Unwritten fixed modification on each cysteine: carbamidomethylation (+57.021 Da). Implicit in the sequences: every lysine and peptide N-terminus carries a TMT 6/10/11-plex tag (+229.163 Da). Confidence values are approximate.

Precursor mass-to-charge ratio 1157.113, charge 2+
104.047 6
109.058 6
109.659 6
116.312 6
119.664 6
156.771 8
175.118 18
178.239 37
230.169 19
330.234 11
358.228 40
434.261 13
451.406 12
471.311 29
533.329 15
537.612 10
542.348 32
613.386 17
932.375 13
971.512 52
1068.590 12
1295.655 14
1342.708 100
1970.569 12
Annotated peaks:
- 175.118: y1 +R
- 1342.708: y12
- 358.228: b1 +Q
- 471.311: b2 +L
- 542.348: b3 +A
- 613.386: b4 +A
- 971.512: b7 +GWD
- 330.234: a1
- 230.169: tag ion
Match: QLAAGWDPCEVLLSNALAR
Confidence in the match: 90%
Calculated monoisotopic mass: 2312.2150 Da; Explained intensity: 64%; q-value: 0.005; Precursor neutral mass: 2312.211 Da; Stretches of unproven order: G5-D7, P8-A18

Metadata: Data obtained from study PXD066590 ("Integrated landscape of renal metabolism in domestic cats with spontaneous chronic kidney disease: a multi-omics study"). Sample organism: Felis catus. Digestion of the proteins employed trypsin. Which instrument? Orbitrap Fusion Lumos.